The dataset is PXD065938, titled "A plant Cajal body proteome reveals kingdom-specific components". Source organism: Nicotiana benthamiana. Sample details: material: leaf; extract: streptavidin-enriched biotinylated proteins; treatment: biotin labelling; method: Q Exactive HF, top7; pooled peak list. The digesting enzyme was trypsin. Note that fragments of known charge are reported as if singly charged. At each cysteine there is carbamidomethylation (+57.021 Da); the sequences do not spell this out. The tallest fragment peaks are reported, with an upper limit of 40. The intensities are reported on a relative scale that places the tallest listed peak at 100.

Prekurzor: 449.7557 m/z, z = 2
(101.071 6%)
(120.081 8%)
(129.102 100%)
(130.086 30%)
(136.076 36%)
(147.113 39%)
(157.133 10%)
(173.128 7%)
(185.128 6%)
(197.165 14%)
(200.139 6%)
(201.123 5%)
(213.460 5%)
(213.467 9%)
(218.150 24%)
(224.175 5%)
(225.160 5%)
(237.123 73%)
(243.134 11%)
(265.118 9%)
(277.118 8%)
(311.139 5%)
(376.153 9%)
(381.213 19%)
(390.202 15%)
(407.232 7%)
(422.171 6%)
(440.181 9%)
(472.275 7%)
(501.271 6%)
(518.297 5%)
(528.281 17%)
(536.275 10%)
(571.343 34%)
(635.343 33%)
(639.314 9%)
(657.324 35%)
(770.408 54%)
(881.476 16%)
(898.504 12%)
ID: KLEFYAK 99%
Modifications: none
Elemental formula: C44H67N9O11
Monoisotopic mass: 897.4960 Da
Precursor mass error: +0.9 ppm
Matched intensity: 65%
Bonds covered: 6 of 6
Peak labels: 129.102 y(1)-H2O, 770.408 y(6), 147.113 y(1), 136.076 Imm-Y, 657.324 y(5), 130.086 y(1)-NH3, 218.150 y(2), 381.213 y(3), 528.281 y(4), 390.202 int LEF, 898.504 prec, 243.134 int LE, 639.314 y(5)-H2O, 440.181 int EFY, 277.118 int EF, 120.081 Imm-F, 501.271 b(4)-NH3, 422.171 int EFY-H2O, 200.139 y(2)-H2O, 225.160 b(2)-NH3, 518.297 b(4), 311.139 int FY, 201.123 y(2)-NH3, 224.175 b(2)-H2O